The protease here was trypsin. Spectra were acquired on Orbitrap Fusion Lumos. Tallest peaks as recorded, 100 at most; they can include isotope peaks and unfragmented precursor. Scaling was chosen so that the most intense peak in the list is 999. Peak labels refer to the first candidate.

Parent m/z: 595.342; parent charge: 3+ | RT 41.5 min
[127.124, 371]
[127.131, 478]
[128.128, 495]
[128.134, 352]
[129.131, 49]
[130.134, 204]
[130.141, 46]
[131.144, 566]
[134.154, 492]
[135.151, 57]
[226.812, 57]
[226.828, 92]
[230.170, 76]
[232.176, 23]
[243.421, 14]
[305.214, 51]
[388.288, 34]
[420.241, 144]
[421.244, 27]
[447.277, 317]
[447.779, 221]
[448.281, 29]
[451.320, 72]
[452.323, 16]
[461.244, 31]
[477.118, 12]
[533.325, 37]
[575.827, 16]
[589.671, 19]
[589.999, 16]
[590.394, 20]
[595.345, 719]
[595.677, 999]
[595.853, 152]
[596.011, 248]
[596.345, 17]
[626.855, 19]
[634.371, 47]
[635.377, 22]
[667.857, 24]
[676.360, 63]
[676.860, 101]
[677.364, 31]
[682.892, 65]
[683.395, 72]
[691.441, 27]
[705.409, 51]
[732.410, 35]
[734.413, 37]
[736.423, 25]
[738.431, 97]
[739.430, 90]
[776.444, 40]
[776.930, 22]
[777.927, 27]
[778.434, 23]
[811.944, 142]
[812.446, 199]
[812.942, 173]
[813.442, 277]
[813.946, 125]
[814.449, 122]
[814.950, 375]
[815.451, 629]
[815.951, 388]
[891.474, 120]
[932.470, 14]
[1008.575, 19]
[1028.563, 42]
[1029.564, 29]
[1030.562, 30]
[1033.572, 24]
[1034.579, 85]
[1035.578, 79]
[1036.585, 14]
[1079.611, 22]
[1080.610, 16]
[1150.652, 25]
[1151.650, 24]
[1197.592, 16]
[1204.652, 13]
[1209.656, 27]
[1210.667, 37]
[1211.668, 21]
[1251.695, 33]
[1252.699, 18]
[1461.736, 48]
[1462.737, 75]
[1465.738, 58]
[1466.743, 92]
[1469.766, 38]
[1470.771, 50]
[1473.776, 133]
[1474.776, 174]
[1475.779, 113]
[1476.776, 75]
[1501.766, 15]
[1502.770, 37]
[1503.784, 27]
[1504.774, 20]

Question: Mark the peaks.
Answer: 451.320 (y1 +K(+304.21)); 447.277 (y5++); 1008.575 (y6 +D); 1079.611 (y7 +A); 1150.652 (y8 +A); 575.827 (y8++); 1251.695 (y9 +T); 682.892 (y10++ +L); 420.241 (b1 +(+304.21)-D); 533.325 (b2 +L); 634.371 (b3 +T); 705.409 (b4 +A); 776.444 (b5 +A); 891.474 (b6 +D); 590.394 (y2-NH3); 691.441 (y3-NH3); 589.671 (precursor-NH3+++); 595.345 (precursor+++); 305.214 (tag ion); 127.124 (tag reporter); 127.131 (tag reporter); 128.128 (tag reporter); 128.134 (tag reporter); 129.131 (tag reporter); 130.134 (tag reporter); 130.141 (tag reporter); 131.144 (tag reporter); 134.154 (tag reporter); 135.151 (tag reporter); 421.244 (b1 13C); 447.779 (y5++ 13C); 448.281 (y5++ 13C2); 452.323 (y1 13C); 595.677 (precursor+++ 13C); 596.011 (precursor+++ 13C2); 596.345 (precursor+++ 13C3); 635.377 (b3 13C); 683.395 (y10++ 13C); 1080.610 (y7 13C); 1151.650 (y8 13C); 1252.699 (y9 13C)

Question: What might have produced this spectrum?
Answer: (+304.21)-DLTAADGQTRK(+304.21) [very high]

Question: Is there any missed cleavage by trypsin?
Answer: 1 missed, following R10.